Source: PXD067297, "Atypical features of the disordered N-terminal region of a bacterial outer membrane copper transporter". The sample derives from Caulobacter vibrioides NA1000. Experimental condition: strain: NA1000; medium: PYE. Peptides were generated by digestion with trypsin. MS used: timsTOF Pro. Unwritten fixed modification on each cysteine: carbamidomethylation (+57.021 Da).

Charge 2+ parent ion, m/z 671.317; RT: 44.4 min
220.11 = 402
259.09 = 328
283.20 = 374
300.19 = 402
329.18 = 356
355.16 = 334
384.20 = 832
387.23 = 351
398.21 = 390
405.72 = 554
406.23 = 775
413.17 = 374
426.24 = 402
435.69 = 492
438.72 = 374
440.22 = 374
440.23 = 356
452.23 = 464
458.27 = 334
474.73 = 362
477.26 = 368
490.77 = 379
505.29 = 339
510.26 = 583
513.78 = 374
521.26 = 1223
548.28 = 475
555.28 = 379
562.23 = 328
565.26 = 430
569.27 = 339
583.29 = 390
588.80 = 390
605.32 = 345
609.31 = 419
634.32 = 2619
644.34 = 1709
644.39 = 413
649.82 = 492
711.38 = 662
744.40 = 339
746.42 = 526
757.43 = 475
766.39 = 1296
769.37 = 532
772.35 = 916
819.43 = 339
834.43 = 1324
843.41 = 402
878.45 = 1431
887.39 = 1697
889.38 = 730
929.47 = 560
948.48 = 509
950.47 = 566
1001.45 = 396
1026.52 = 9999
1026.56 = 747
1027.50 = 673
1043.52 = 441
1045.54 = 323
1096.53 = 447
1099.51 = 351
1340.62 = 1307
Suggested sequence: DAEPGDIFVHIE - 60%
Fragment assignments: 644.34 is y_5; 757.43 is y_6; 929.47 is y_8; 1026.52 is y_9; 413.17 is b_4; 355.16 is int. AEPG; 384.20 is int. FVH